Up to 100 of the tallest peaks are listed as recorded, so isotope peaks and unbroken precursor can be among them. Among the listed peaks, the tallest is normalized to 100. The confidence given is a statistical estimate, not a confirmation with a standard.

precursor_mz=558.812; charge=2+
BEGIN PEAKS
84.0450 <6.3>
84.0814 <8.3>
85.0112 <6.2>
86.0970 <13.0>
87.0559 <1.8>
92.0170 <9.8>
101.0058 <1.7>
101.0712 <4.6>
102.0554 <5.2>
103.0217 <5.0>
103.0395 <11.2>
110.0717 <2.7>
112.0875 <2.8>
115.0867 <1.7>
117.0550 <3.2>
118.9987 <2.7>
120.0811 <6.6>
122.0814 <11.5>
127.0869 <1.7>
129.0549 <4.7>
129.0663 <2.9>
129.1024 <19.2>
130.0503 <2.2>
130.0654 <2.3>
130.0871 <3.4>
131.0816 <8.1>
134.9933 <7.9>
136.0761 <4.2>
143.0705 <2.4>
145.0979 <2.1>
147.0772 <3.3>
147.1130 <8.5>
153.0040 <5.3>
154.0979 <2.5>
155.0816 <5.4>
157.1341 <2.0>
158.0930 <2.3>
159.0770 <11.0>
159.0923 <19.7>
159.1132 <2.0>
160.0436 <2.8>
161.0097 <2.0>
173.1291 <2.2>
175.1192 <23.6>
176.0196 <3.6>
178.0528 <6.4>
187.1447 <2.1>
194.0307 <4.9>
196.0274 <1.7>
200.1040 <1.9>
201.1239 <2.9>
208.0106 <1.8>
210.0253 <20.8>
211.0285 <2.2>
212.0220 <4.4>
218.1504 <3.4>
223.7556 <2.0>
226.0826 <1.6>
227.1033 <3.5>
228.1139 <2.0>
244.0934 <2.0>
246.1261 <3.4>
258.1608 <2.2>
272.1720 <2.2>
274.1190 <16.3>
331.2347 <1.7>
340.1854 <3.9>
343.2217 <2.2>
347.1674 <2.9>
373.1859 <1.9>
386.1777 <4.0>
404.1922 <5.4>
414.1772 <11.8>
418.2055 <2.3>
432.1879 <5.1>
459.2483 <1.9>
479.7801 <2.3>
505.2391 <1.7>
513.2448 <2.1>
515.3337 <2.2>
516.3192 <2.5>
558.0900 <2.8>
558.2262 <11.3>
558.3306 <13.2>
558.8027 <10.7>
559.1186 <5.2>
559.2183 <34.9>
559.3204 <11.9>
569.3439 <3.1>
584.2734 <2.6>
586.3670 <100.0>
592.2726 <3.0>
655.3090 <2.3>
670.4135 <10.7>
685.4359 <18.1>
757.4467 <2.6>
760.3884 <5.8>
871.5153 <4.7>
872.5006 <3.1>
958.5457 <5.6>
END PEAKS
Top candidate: SASWVPVSKR - 99%
Formula: C50H81N15O14; Monoisotopic mass: 1115.6087 Da; Bond coverage: 5 of 9; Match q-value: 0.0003; Protein match: Low-affinity glucose transporter HXT1 (HXT1, P32465); Protein's organism: Saccharomyces cerevisiae; Neutral mass: 1115.609 Da
Fragment matches:
175.1192,y1 +R
586.3670,y5
685.4359,y6 +V
343.2217,y6++
871.5153,y7 +W
958.5457,y8 +S
479.7801,y8++
159.0770,b2 +SA
432.1879,b4 +SW
158.0930,y1-NH3
569.3439,y5-NH3
414.1772,b4-H2O
513.2448,b5-H2O
131.0816,a2
404.1922,a4
373.1859,internal SWV
84.0814,immonium K-NH3
112.0875,immonium R-NH3
159.0923,immonium W

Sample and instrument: Species in the dataset: Chlamydomonas reinhardtii and Saccharomyces cerevisiae. Recorded for this sample: material: cell lysate; medium: full medium with 2% glucose; extract: GFP-Trap co-immunoprecipitation, on-bead tryptic digest. The proteins underwent trypsin digestion. The spectra were recorded on Q Exactive HF. Multiply charged fragments may be listed at their singly charged m/z, since the data were charge-deconvoluted.